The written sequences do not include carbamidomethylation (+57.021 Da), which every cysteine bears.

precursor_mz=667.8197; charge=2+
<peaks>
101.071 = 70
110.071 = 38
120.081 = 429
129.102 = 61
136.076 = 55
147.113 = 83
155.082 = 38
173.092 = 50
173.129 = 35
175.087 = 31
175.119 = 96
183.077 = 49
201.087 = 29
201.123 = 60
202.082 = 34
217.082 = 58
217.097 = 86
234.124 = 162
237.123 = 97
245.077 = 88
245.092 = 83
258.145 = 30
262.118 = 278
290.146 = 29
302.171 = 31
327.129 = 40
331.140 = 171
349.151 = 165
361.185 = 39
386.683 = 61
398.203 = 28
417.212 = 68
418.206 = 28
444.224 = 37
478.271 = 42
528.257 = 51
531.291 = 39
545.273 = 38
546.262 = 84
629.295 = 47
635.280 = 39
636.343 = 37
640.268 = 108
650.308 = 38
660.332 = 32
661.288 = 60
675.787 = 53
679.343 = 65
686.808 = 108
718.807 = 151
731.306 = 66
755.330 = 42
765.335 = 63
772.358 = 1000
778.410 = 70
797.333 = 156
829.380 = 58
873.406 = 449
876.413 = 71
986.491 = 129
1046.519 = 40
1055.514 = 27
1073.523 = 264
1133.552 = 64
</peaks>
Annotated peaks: y2 (290.146) | y3 (418.206) | y4 (546.262) | y6 (772.358) | y6++ (386.683) | y7 (873.406) | y8 (986.491) | y9 (1073.523) | b2 (262.118) | b3 (349.151) | b6 (660.332) | y4-H2O (528.257) | y6-NH3 (755.330) | y9-H2O (1055.514) | b2-NH3 (245.092) | b3-H2O (331.140) | b4-H2O (444.224) | b5-H2O (545.273) | a2 (234.124) | SL-CO internal (173.129) | SL internal (201.123) | NS internal (202.082) | SLT internal (302.171) | imm Q (101.071) | imm F (120.081)
Call: FNSLTPEQQRD
ID confidence: 99%
Could also be: none in contention
PTMs: none | Molecular formula: C56H87N17O21 | Calculated monoisotopic mass: 1333.6262 Da | Intensity explained: 61% | Bond coverage: 8 of 10 | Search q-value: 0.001 | Neutral mass: 1333.625 Da | Specificity: one end was not made by the enzyme

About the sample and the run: Cleavage enzyme: trypsin. Data were collected with HCD fragmentation on Orbitrap Exploris 480.